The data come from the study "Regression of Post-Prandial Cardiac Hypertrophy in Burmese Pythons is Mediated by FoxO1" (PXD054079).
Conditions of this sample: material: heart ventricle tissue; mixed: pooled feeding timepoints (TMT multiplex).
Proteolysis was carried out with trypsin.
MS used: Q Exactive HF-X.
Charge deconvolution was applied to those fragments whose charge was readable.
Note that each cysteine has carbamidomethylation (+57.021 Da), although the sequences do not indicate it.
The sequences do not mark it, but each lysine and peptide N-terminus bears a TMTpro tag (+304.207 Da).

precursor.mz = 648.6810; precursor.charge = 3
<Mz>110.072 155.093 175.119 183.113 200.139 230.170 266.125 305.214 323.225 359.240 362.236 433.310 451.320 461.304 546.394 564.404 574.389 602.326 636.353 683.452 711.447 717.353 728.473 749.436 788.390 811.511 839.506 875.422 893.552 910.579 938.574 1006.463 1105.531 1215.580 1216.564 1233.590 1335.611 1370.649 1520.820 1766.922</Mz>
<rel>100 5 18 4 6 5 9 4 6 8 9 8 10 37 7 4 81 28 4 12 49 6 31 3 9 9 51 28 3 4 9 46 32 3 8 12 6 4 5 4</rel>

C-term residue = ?
R, arginine.

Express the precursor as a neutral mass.
Computed: 1943.021 Da. Method: (m/z − 1.00728) × 3.

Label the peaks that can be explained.
ion	m/z
y1 +R	175.119
y3 +AL	359.240
y5 +NE	602.326
y6 +D	717.353
y7 +A	788.390
y8 +S	875.422
y9 +M	1006.463
y10 +V	1105.531
y11 +Q	1233.590
y12 +H	1370.649
b1 +G	362.236
b2 +V	461.304
b3 +L	574.389
b4 +H	711.447
b5 +Q	839.506
b6 +V	938.574
y11-H2O	1215.580
y11-NH3	1216.564
a2	433.310
a3	546.394
a4	683.452
a5	811.511
a6	910.579
int. HQ	266.125
imm H	110.072
intact tag	305.214

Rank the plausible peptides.
GVLHQVMSADNEALR (confident)

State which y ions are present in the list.
y1, y3, y5, y6, y7, y8, y9, y10, y11 and y12.

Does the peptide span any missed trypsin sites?
No site was missed.

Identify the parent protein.
DnaJ homolog subfamily C member 11 (DNAJC11, A0A9F2NHR2), residues 534 to 548.

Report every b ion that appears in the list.
b1, b2, b3, b4, b5 and b6.